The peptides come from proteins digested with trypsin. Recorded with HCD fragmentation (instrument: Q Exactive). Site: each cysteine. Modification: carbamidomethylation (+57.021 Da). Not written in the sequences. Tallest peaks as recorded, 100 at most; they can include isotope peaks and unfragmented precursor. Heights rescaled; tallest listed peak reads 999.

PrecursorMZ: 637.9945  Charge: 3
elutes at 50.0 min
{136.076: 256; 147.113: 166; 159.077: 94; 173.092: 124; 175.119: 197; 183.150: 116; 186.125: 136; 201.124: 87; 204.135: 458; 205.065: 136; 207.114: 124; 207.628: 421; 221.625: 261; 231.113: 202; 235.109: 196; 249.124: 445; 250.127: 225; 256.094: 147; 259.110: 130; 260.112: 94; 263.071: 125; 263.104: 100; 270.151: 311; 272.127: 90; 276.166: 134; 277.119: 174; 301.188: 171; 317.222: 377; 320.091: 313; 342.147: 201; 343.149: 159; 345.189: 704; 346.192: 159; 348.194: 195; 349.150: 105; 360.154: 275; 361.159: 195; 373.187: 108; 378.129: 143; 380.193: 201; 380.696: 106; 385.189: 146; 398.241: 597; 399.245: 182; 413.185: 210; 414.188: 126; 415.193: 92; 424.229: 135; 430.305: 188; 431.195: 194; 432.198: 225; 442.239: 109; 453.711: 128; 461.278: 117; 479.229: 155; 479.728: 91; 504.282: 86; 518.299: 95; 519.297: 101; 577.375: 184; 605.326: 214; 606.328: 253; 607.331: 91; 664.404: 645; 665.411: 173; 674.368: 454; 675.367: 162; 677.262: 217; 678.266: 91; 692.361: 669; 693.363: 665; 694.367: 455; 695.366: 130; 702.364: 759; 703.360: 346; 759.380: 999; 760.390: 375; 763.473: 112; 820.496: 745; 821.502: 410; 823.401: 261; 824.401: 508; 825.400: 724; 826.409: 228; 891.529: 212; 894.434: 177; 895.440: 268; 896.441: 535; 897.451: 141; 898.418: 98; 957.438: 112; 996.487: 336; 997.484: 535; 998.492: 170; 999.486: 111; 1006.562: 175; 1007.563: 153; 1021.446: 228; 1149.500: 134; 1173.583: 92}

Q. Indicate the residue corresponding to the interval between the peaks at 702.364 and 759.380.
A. Subtraction gives 57.016, which matches the residue mass of glycine (G) (57.021).

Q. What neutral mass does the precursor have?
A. The expression (m/z − 1.00728) × 3 evaluates to 1910.962 Da.

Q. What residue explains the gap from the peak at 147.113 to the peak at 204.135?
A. The spacing comes out at 57.022. That corresponds to glycine (G), residue mass 57.021.

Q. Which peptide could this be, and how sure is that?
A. RTSPPYGM(ox)DAGVSFILGK
Certainty: 0.99

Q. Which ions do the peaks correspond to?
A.
- Y immonium, 136.076
- y1, 147.113
- y2-H2O, 186.125
- y2, 204.135
- b4²⁺, 221.625
- b5²⁺, 270.151
- y3, 317.222
- int GM(ox)D, 320.091
- b3, 345.189
- b3+i, 346.192
- int SFI, 348.194
- b7²⁺, 380.193
- b7²⁺+i, 380.696
- b4-H2O, 424.229
- y4, 430.305
- b4, 442.239
- b8²⁺, 453.711
- int SFIL, 461.278
- y5, 577.375
- y6, 664.404
- y6+i, 665.411
- a6, 674.368
- a6+i, 675.367
- int PPYGM(ox)D, 677.262
- int PPYGM(ox)D+i, 678.266
- b6, 702.364
- b6+i, 703.360
- b7, 759.380
- b7+i, 760.390
- y7, 763.473
- y8, 820.496
- y8+i, 821.502
- y9, 891.529
- y10, 1006.562
- y10+i, 1007.563
- b9, 1021.446
- b11, 1149.500